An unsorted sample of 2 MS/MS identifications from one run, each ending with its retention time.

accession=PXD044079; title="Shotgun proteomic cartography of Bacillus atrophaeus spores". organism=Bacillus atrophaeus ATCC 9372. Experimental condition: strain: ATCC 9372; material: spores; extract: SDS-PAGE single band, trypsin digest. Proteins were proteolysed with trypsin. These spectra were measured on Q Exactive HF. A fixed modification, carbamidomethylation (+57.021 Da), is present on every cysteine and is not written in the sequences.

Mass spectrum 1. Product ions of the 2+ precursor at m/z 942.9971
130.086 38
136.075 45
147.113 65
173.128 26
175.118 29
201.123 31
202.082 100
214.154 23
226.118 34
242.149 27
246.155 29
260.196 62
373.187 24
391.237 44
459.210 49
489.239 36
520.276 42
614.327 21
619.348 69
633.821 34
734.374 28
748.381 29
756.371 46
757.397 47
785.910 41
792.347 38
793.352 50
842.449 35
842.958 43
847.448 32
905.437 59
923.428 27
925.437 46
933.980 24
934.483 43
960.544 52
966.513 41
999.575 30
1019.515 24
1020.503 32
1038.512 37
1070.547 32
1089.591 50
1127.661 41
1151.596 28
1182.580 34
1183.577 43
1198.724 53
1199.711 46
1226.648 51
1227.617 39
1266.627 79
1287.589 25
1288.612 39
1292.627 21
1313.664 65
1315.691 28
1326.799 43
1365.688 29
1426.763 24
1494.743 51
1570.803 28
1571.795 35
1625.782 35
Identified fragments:
ion	m/z
y1	147.113
y2	260.196
y3	391.237
y4	520.276
y5	619.348
y6	734.374
y7	847.448
y8	960.544
y9	1089.591
y10	1226.648
y11	1313.664
y12	1426.763
y13(2+)	757.397
y14	1570.803
y14(2+)	785.910
y15(2+)	842.449
b2	202.082
b9	925.437
b10	1038.512
b11	1151.596
b12	1266.627
b12(2+)	633.821
b13	1365.688
b14	1494.743
b15	1625.782
y1-NH3	130.086
b10-H2O	1020.503
precursor-H2O(2+)	933.980
precursor-NH3(2+)	934.483
internal SL-CO	173.128
internal SL	201.123
y15(2+) isotope	842.958
y14 isotope	1571.795
Suggested sequence: SNLGSLSHELLDVEMLK - fairly confident, 90%
tR = 109.6 min

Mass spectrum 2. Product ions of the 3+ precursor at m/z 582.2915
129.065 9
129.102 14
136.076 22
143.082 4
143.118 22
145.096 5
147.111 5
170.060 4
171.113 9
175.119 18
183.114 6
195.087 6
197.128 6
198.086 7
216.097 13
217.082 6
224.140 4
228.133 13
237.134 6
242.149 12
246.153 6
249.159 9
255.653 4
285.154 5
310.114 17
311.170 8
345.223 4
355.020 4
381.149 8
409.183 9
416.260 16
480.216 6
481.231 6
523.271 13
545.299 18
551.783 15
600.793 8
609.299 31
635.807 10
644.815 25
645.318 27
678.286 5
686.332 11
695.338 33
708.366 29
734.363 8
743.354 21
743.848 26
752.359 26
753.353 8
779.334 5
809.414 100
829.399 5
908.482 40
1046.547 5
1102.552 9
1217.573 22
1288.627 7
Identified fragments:
ion	m/z
y1	175.119
y2	246.153
y3	345.223
y4	416.260
y5	545.299
y6	708.366
y7	809.414
y8	908.482
y9(2+)	523.271
y10	1102.552
y10(2+)	551.783
y11	1217.573
y11(2+)	609.299
y12	1288.627
y12(2+)	644.815
y13(2+)	695.338
y14(2+)	752.359
b2	129.065
b3	242.149
y12-H2O(2+)	635.807
y13-H2O(2+)	686.332
y14-H2O(2+)	743.354
y14-NH3(2+)	743.848
b3-H2O	224.140
internal GL-CO	143.118
internal GL	171.113
internal GH	195.087
internal NT-H2O	198.086
internal NT	216.097
internal LN	228.133
internal HV	237.134
internal GLN	285.154
internal N(deam)GH	310.114
internal AN(deam)GH	381.149
internal N(deam)GHV	409.183
imm Y	136.076
y12(2+) isotope	645.318
Suggested sequence: AGLNTAN(deam)GHVTYEAVAR - confident, 99%
tR = 58.6 min